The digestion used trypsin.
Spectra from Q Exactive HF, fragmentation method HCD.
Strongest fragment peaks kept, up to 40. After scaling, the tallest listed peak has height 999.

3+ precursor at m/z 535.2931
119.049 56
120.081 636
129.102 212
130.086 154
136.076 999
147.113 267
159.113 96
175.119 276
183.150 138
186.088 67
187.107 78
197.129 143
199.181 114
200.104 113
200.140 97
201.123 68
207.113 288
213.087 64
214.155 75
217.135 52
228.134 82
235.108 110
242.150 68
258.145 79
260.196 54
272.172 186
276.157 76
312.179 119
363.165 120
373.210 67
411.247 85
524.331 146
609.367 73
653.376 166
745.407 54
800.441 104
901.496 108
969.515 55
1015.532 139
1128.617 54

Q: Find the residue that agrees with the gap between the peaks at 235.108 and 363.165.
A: The gap is 128.057, which matches glutamine (Q), residue mass 128.059.

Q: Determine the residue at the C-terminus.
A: Residue: arginine (R).

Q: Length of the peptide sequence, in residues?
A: It has 13 residues.

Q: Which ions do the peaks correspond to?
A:
mz,ion
175.119,y1 +R
312.179,y2 +H
411.247,y3 +V
524.331,y4 +L
653.376,y5 +E
800.441,y6 +F
901.496,y7 +T
1015.532,y8 +N
1128.617,y9 +I
235.108,b2 +YA
363.165,b3 +Q
207.113,a2
200.104,int AQ
200.140,int IN-28
214.155,int QL-28
228.134,int IN
242.150,int QL
120.081,immonium F
136.076,immonium Y

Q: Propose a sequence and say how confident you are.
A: YAQLINTFELVHR - 0.99

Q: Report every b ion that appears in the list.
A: b2 and b3.

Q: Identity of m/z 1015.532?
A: The signal at m/z 1015.532 corresponds to y8, namely the last 8 residues (NTFELVHR), charge 1+.

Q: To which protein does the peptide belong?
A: Rho-GAP domain-containing protein (CELE_F23H11.4, H2KZV4, Caenorhabditis elegans), residues 683 to 695.

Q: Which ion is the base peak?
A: The peak at m/z 136.076 is immonium Y: the immonium ion of tyrosine.